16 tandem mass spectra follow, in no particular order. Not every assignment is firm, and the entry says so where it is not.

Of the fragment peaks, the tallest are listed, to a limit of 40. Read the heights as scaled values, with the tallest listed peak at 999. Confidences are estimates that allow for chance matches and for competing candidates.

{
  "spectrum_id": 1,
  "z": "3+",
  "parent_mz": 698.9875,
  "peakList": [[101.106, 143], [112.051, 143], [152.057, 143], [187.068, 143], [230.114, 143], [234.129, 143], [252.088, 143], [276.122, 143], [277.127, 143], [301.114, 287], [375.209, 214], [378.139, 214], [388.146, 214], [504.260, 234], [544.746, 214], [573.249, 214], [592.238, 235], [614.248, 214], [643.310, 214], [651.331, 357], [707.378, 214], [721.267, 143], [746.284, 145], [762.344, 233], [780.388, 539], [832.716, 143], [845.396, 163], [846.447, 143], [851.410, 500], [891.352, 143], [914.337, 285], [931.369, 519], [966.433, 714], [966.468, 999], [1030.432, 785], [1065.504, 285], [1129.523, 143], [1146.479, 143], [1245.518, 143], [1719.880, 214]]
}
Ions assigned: immonium K (101.106); y4 (504.260); b12-NH3++ (614.248); y5 (651.331); y7 (851.410); b9-NH3 (914.337); b9 (931.369); y8 (966.433); b10 (1030.432); y9 (1065.504); b11 (1129.523)
Leading candidate: SANNAKDDDVVDAEFEEVK
ID confidence: 90%

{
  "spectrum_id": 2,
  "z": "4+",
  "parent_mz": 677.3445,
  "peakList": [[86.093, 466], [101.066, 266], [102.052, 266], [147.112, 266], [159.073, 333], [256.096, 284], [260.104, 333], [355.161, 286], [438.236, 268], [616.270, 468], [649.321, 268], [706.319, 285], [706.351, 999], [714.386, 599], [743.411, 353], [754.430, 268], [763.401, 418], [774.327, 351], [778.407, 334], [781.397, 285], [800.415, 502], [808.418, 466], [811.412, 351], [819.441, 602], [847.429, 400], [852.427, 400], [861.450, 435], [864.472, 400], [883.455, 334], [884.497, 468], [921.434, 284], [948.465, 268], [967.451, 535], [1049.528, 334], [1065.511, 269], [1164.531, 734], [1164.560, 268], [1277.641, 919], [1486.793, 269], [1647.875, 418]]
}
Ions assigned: immonium L/I (86.093); y1 (147.112); b2 (260.104); b5 (616.270); y5 (649.321); y6 (706.351); y7 (819.441); y8 (948.465); y10 (1164.531); y11 (1277.641)
Leading candidate: [Carbamidomethyl]-AMLQDIATLTGGTVISEEIGMELEK
ID confidence: 30%
Alternative assignments: other (70%)

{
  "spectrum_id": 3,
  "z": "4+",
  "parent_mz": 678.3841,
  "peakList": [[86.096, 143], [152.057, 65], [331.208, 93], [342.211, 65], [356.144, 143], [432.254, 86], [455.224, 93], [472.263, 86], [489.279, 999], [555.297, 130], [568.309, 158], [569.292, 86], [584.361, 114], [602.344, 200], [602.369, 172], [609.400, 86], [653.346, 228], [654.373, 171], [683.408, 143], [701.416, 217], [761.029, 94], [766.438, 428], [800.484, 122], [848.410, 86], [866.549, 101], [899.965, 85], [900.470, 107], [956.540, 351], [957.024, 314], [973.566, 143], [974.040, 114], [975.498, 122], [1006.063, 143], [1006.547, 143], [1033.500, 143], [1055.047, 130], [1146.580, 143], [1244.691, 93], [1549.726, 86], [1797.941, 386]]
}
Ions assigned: immonium L/I (86.096); y3 (331.208); y7-H2O++ (342.211); int PEE (356.144); y4 (432.254); y5 (489.279); y6-H2O (584.361); y6 (602.369); b6 (653.346); y7-H2O (683.408); y14-H2O++ (701.416); b7 (766.438); y8 (800.484); b17 (1797.941)
Leading candidate: [Dimethyl]-GLPEEVIPDLAEHLQAGIVVLGTVGR
ID confidence: 40%
Alternative assignments: other (60%)

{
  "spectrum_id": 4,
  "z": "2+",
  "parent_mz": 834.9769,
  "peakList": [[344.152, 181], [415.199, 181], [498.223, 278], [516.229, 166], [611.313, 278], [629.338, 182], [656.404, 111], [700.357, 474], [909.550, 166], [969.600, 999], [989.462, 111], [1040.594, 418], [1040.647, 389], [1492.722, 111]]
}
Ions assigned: b5-H2O (498.223); b5 (516.229); b6-H2O (611.313); b7 (700.357); y9 (969.600); y10 (1040.647)
Leading candidate: [Dimethyl]-EGEATLAPSLDLVGK[Dimethyl]I
ID confidence: 40%
Alternative assignments: other (60%)

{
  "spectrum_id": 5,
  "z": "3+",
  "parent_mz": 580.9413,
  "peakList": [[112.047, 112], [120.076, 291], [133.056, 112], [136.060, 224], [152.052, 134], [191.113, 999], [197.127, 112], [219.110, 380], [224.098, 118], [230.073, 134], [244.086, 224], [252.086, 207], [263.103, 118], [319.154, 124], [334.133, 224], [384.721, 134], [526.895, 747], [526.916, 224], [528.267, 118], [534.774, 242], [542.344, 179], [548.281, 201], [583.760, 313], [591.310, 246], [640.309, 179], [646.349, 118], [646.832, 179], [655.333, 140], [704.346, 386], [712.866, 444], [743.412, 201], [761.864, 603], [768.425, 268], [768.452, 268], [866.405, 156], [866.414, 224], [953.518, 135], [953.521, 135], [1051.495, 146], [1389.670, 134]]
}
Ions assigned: none
Leading candidate: none found

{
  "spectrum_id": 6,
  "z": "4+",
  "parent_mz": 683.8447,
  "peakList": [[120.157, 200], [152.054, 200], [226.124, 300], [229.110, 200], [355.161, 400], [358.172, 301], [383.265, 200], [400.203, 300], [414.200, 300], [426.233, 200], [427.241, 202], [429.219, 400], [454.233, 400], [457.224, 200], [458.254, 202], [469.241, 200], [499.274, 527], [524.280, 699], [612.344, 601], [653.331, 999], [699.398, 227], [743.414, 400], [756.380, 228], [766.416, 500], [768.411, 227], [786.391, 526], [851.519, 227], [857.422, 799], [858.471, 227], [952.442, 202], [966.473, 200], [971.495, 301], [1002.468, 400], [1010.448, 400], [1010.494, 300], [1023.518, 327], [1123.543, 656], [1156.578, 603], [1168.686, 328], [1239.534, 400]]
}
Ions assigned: int PQE (355.161); b3 (400.203); int NVEA (414.200); b7++ (429.219); b4 (499.274); y4 (524.280); b5 (612.344); y5 (653.331); y6 (766.416); b7 (857.422); y8 (1010.494); y9 (1123.543); b10 (1156.578)
Leading candidate: [Dimethyl]-AHYVLMNVEAPQEVIDELETTFR
ID confidence: 40%
Alternative assignments: other (60%)

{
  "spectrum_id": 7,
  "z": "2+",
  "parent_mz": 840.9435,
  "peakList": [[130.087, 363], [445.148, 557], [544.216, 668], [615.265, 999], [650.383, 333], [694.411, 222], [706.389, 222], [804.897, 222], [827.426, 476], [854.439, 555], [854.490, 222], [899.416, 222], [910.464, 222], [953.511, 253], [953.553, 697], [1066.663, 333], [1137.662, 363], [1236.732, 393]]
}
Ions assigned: a1 (130.087); b4 (445.148); b5 (544.216); b6 (615.265); y6 (650.383); b8 (827.426); y8 (854.490); y9 (953.553); y11 (1137.662); y12 (1236.732)
Leading candidate: [Dimethyl]-EGDDVALVGFGTFAVK[Dimethyl]
ID confidence: 40%
Alternative assignments: other (60%)

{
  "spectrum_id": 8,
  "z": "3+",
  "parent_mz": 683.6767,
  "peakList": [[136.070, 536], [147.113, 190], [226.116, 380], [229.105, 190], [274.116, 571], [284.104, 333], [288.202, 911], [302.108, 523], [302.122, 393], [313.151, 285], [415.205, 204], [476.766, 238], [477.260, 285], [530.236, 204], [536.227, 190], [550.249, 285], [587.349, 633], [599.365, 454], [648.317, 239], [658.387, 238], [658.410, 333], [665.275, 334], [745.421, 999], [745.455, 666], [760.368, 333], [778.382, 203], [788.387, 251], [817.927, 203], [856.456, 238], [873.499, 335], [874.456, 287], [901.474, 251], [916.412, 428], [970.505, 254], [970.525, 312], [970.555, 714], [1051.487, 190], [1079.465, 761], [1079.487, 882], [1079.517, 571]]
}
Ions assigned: int PQ (226.116); a2 (274.116); b2-H2O (284.104); y2 (288.202); b2 (302.108); int PQS (313.151); b3 (415.205); y9-H2O++ (476.766); y9-NH3++ (477.260); int KEEY (550.249); y5 (587.349); y6 (658.387); y7 (745.421); y8-NH3 (856.456); y15++ (874.456); b7 (916.412); y9 (970.525); b8 (1079.465)
Leading candidate: N[Deamidated]WIDKEEYPQSAAIDLR
ID confidence: 98%

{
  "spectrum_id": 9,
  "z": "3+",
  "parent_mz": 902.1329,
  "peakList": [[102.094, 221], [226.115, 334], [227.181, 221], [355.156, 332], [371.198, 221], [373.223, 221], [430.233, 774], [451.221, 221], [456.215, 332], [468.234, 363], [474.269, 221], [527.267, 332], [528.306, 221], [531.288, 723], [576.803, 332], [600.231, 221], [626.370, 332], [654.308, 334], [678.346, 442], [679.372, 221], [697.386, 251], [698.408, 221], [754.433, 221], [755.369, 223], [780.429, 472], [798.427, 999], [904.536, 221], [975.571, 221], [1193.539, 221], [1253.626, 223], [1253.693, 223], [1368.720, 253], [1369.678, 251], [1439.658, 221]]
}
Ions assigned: y3 (373.223); b4 (430.233); y4 (474.269); y5 (531.288); int PQELAD (654.308); y6 (678.346); b7-H2O (679.372); b7 (697.386); b8-H2O (780.429); b8 (798.427); y8 (904.536); y9 (975.571)
Leading candidate: [Dimethyl]-TQTAPVATPQELADYDAIIFGTPTR
ID confidence: 40%
Alternative assignments: other (60%)

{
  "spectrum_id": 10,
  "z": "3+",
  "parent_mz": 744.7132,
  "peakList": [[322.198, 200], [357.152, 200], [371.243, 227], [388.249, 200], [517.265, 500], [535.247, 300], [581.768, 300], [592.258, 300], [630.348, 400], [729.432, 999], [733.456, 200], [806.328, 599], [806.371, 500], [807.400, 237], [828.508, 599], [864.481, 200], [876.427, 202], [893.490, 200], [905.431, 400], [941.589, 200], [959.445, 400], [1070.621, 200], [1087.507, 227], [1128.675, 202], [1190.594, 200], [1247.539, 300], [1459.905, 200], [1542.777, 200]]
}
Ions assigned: y4 (517.265); b4 (535.247); b5 (592.258); y5 (630.348); y6 (729.432); b7 (806.371); y7 (828.508); b8 (905.431); y8 (941.589); y9 (1070.621); b10-H2O (1087.507)
Leading candidate: [Dimethyl]-DYLDGVDVAEGELVVLENVR
ID confidence: 90%

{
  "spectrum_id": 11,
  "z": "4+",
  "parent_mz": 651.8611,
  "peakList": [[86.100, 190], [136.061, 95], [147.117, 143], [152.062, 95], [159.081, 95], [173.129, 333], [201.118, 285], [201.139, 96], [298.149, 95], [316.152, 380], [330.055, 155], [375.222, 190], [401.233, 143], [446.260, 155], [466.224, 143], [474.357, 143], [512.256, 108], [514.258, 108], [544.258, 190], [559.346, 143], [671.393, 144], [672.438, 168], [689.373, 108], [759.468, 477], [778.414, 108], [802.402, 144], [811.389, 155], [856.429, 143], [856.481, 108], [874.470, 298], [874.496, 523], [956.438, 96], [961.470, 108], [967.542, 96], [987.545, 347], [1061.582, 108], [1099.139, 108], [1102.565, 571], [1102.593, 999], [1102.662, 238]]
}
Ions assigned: none
Leading candidate: no reliable match

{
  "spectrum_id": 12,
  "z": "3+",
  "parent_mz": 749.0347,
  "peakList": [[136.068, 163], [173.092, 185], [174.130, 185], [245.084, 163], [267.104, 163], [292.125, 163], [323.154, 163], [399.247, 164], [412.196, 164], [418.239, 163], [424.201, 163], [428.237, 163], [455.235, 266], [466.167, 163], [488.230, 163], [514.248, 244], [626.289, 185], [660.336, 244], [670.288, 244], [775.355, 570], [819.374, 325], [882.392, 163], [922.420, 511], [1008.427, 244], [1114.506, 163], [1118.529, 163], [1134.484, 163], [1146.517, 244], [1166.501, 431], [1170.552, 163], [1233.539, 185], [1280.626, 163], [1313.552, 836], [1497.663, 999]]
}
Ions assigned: y6 (660.336); y7 (775.355); y8 (922.420); y10 (1166.501); y11 (1313.552); y13 (1497.663)
Leading candidate: TLDYVRLAFDEFDELAGDR
ID confidence: 80%
Alternative assignments: other (20%)

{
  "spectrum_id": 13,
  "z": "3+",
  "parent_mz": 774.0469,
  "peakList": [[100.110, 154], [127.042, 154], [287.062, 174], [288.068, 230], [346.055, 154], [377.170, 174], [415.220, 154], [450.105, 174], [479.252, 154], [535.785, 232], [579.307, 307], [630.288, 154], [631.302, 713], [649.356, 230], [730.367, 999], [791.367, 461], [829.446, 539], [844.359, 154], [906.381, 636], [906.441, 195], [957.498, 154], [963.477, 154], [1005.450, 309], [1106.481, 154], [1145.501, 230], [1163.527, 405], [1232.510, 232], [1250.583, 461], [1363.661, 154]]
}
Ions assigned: a1 (100.110); y3 (377.170); b6 (631.302); b7 (730.367); y7 (791.367); b8 (829.446); y8 (906.381); b9 (957.498); y9 (1005.450); y11-H2O (1145.501); y11 (1163.527); y12 (1250.583); y13 (1363.661)
Leading candidate: [Dimethyl]-VETTDGVVQLSGTVDSQAQSDR
ID confidence: 40%
Alternative assignments: other (60%)

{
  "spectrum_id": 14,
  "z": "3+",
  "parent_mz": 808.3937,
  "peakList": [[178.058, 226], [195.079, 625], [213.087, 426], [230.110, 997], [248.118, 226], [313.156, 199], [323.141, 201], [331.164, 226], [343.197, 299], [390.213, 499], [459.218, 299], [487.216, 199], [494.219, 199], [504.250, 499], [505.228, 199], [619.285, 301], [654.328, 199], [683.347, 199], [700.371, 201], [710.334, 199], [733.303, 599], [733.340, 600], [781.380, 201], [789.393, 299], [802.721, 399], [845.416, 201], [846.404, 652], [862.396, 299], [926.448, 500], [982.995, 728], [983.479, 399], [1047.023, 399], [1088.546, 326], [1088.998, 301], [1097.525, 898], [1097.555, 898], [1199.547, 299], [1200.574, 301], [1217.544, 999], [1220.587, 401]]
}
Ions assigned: b2-NH3 (213.087); b2 (230.110); b3-H2O (313.156); b3 (331.164); y3 (390.213); b4 (459.218); y4 (504.250); y5 (619.285); b6-NH3 (683.347); b6 (700.371); y6 (733.340); b13++ (789.393); precursor-NH3+++ (802.721); y7 (846.404); y14++ (862.396); y15++ (926.448); y16++ (982.995); y17++ (1047.023); y18-H2O++ (1088.546); y18++ (1097.525); y10-H2O (1199.547); y10 (1217.544)
Leading candidate: TQTQLQQQHLENQINN[Deamidated]NSQR
ID confidence: 65%
Alternative assignments: TQTQLQQQHLENQINNN[Deamidated]SQR (30%)
Positional isomers that this scan does not fully resolve.

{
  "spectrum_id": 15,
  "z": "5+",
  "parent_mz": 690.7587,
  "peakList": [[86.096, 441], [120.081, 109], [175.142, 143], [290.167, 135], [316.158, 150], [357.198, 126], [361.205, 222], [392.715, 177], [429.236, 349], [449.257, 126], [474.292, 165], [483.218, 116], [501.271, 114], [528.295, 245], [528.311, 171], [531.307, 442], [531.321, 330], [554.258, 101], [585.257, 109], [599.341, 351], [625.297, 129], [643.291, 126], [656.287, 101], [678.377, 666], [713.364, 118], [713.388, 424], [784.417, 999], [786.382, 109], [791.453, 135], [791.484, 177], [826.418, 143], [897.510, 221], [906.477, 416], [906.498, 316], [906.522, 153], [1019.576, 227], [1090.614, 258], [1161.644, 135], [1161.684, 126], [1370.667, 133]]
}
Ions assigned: immonium L/I (86.096); immonium F (120.081); y1 (175.142); y2 (290.167); y3 (361.205); b4 (429.236); y4 (474.292); b5 (528.295); y5 (531.307); b6 (599.341); y6 (678.377); b7 (713.388); b8 (784.417); y7 (791.453); b9 (897.510); y8 (906.498); y9 (1019.576); y10 (1090.614); y11 (1161.644); b14 (1370.667)
Leading candidate: [Dimethyl]-GTEIVANAIADSEAFSIAGGGDTLAAIDLFGIADK[Dimethyl]
ID confidence: 90%

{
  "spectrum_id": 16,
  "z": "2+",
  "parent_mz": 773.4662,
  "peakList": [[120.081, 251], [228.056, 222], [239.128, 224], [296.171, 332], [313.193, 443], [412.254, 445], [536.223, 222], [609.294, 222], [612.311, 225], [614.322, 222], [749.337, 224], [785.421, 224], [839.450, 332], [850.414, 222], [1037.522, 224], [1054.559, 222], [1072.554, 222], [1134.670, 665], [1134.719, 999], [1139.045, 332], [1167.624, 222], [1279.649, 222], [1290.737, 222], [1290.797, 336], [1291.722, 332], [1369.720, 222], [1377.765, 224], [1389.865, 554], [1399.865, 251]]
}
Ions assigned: none
Leading candidate: unassigned

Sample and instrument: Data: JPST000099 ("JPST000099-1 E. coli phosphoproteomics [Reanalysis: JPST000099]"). The sample was obtained from Escherichia coli. The protease here was trypsin. Instrument for these spectra: TripleTOF 5600.